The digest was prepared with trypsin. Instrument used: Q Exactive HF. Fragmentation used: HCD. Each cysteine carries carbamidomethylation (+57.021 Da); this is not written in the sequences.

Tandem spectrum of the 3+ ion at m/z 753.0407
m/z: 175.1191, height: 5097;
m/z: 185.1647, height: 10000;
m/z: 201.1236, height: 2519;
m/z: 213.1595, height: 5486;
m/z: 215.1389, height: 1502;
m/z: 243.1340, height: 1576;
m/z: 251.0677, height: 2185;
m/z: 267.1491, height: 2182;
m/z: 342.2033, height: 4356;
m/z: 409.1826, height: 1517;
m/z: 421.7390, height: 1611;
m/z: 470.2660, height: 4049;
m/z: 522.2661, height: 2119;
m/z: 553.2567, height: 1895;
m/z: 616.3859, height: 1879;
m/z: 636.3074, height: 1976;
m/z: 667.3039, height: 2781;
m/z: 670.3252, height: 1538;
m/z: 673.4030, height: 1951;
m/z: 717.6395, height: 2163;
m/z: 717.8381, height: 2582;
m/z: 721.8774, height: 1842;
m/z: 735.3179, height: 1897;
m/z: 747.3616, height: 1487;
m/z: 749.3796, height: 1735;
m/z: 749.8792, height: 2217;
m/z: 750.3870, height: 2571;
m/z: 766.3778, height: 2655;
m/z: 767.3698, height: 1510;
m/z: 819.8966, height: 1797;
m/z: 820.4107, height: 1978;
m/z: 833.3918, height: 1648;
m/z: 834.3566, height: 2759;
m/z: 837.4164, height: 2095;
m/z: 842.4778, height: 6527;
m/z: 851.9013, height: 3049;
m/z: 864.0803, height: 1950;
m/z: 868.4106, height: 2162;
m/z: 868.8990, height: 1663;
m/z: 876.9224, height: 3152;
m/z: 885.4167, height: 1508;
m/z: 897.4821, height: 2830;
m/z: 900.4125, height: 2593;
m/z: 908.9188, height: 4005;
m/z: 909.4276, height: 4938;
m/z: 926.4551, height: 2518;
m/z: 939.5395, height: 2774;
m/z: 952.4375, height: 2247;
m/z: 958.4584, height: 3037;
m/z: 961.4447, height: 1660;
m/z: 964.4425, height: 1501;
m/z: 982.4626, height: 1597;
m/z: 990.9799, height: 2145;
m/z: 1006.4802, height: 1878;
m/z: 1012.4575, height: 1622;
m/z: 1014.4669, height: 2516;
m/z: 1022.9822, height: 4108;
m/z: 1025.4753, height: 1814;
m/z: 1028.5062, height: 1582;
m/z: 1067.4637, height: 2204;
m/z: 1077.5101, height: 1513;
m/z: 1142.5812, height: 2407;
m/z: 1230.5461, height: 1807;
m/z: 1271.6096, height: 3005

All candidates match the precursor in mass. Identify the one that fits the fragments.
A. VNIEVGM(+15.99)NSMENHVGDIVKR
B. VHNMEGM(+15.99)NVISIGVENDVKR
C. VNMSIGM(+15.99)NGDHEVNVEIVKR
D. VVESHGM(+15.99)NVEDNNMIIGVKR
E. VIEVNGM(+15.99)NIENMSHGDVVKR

Candidate E, VIEVNGM(+15.99)NIENMSHGDVVKR.

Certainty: 99%
Ions assigned:
y(1)	175.1191
a(2)	185.1647
b(2)	213.1595
b(3)	342.2033
internal HGDV	409.1826
y(5)	616.3859
y(11)^2	636.3074
y(6)	673.4030
prec-NH3^3	747.3616
y(13)^2	749.8792
y(13)^2 iso1	750.3870
y(15)^2	851.9013
y(16)-CH4SO^2	876.9224
y(8)	897.4821
y(16)-NH3^2	900.4125
y(16)^2	908.9188
y(16)^2 iso1	909.4276
y(17)-CH4SO^2	926.4551
y(17)^2	958.4584
y(18)-CH4SO^2	990.9799
y(18)-NH3^2	1014.4669
y(18)^2	1022.9822
y(10)	1142.5812
y(11)	1271.6096